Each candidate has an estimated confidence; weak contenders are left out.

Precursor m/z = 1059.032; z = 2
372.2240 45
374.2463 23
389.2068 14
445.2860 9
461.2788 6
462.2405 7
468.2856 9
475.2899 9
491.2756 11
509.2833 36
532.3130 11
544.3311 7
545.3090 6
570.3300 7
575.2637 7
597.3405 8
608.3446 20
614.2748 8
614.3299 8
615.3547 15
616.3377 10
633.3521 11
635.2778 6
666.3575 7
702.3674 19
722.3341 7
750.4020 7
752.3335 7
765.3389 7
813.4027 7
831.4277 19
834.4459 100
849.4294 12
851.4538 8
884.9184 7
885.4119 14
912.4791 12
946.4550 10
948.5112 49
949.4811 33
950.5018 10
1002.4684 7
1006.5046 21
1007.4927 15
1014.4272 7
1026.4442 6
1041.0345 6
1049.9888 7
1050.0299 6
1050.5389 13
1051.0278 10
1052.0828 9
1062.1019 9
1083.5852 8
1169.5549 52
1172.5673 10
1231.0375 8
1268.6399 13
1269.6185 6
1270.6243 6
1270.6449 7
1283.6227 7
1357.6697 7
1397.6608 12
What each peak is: 372.2240 -> y3 +PQK, 509.2833 -> y4 +H, 608.3446 -> y5 +V, 834.4459 -> y7 +PE, 949.4811 -> y8 +D, 1006.5046 -> y9 +G, 1169.5549 -> y10 +Y, 1268.6399 -> y11 +V, 1397.6608 -> y12 +E, 374.2463 -> b3 +LLF, 445.2860 -> b4 +A, 532.3130 -> b5 +S, 633.3521 -> b6 +T, 849.4294 -> b8 +SE, 948.5112 -> b9 +V, 1283.6227 -> b12 +YGD, 491.2756 -> y4-H2O, 615.3547 -> b6-H2O, 831.4277 -> b8-H2O, 1050.0299 -> p-H2O^2, 1050.5389 -> p-H2O^2 isotope
Possible peptides: {"LLFASTSEVYGDPEVHPQK": 0.99}
Modifications: none | Matched intensity: 59% | Bond coverage: 13 of 18 | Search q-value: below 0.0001 | Neutral mass: 2116.049 Da | Order not fixed by the main ion series: L1-F3, P13-E14, P17-K19

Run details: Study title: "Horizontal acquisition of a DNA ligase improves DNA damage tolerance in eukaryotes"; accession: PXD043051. The material is from Adineta vaga. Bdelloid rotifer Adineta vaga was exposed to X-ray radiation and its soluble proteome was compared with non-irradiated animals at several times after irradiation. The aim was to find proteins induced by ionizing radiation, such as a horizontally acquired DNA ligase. The sample: material: whole animal soluble protein extract. The proteins underwent trypsin digestion. Source instrument: timsTOF Pro.